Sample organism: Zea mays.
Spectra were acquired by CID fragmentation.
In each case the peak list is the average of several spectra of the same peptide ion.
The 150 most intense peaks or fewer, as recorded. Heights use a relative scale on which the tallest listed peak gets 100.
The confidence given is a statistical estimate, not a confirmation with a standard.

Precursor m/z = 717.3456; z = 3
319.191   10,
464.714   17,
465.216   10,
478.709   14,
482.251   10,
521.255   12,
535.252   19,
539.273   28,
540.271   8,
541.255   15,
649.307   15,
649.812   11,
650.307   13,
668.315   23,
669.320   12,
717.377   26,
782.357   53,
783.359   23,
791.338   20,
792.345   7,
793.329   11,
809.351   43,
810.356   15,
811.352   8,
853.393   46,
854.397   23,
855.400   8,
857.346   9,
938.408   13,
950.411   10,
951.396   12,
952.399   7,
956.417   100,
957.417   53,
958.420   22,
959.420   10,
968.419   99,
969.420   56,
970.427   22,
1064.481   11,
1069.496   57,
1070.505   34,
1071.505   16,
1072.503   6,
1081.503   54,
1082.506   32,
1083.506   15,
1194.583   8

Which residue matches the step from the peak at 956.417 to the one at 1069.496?
The observed gap, 113.079, agrees with the residue mass of leucine or isoleucine (L/I), 113.084.

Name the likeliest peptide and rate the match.
LVHPDC(cam)SFILDANEGYTAK
ID confidence: 0.99

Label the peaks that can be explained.
319.191: y3, 482.251: y4, 539.273: y5, 668.315: y6, 782.357: y7, 853.393: y8, 968.419: y9, 1081.503: y10, 541.255: y10(2+), 1194.583: y11, 809.351: b7, 956.417: b8, 478.709: b8(2+), 1069.496: b9, 535.252: b9(2+), 649.307: b11(2+), 950.411: y9-H2O, 951.396: y9-NH3, 1064.481: y10-NH3, 791.338: b7-H2O, 938.408: b8-H2O, 540.271: y5 13C, 649.812: b11(2+) 13C, 650.307: b11(2+) 13C2, 669.320: y6 13C, 783.359: y7 13C, 792.345: b7-H2O 13C, 810.356: b7 13C, 811.352: b7 13C2, 854.397: y8 13C, 855.400: y8 13C2, 952.399: y9-NH3 13C, 957.417: b8 13C, 958.420: b8 13C2, 959.420: b8 13C3, 969.420: y9 13C, 970.427: y9 13C2, 1070.505: b9 13C, 1071.505: b9 13C2, 1072.503: b9 13C3, 1082.506: y10 13C, 1083.506: y10 13C2

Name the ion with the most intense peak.
The ion at m/z 956.417 is b8, corresponding to the first 8 residues (LVHPDCSF), charge 1+.

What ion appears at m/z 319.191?
m/z 319.191: y3, the last 3 residues (TAK), charge 1+.

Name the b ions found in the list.
b7, b8, b9 and b11.